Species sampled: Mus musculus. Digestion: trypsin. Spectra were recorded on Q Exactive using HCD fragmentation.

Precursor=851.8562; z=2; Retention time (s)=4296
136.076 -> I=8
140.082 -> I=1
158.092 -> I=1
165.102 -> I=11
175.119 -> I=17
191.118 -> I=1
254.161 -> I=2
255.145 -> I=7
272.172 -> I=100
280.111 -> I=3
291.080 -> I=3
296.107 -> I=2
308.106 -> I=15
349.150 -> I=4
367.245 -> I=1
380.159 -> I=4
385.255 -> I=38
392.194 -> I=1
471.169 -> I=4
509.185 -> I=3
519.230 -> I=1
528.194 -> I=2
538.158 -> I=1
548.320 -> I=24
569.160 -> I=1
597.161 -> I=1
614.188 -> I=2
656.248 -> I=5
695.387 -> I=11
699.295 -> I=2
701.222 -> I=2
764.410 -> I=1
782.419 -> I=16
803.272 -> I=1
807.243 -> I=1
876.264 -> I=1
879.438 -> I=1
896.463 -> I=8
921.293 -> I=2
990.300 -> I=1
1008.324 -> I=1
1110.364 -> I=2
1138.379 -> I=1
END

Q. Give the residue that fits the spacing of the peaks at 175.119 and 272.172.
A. Here the gap is 97.053, a match for proline (P) with its residue mass of 97.053.

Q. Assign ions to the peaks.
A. 175.119 y1; 272.172 y2; 385.255 y3; 548.320 y4; 695.387 y5; 782.419 y6; 896.463 y7; 308.106 b2; 471.169 b3; 528.194 b4; 656.248 b5; 807.243 b6; 921.293 b7; 1008.324 b8; 158.092 y1-NH3; 254.161 y2-H2O; 255.145 y2-NH3; 367.245 y3-H2O; 764.410 y6-H2O; 879.438 y7-NH3; 990.300 b8-H2O; 280.111 a2; 349.150 internal-YGQ; 136.076 immonium Y

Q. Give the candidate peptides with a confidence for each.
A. FC(cam)YGQC(triox)NSFYIPR (confidence 90%)